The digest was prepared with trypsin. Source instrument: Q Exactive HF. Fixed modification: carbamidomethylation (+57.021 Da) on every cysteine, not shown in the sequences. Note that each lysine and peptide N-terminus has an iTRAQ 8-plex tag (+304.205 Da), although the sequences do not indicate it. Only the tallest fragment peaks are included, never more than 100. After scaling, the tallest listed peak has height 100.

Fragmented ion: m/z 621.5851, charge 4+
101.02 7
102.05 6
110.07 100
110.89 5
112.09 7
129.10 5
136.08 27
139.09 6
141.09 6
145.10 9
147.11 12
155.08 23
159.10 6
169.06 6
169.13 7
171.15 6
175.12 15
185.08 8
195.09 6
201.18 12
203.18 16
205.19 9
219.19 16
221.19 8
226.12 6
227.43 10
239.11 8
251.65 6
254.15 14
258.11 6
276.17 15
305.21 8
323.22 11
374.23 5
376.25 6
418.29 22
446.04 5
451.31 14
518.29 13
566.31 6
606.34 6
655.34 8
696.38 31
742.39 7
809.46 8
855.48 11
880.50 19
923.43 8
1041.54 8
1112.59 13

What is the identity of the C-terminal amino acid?
R, arginine.

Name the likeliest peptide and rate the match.
LYDIAHTPGVAADLSHIETR
Confidence: 99%
Other candidates: nothing close

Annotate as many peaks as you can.
imm E = 102.05, imm H = 110.07, imm R-NH3 = 112.09, imm Y = 136.08, int PG = 155.08, y1 = 175.12, int HT = 239.11, int PGV = 254.15, int AAD = 258.11, y2 = 276.17, tag ion = 305.21, b1 = 418.29, y4 = 518.29, y5 = 655.34, b3 = 696.38, y6 = 742.39, b4 = 809.46, y7 = 855.48, b5 = 880.50, y9 = 1041.54, y10 = 1112.59

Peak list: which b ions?
b1, b3, b4 and b5.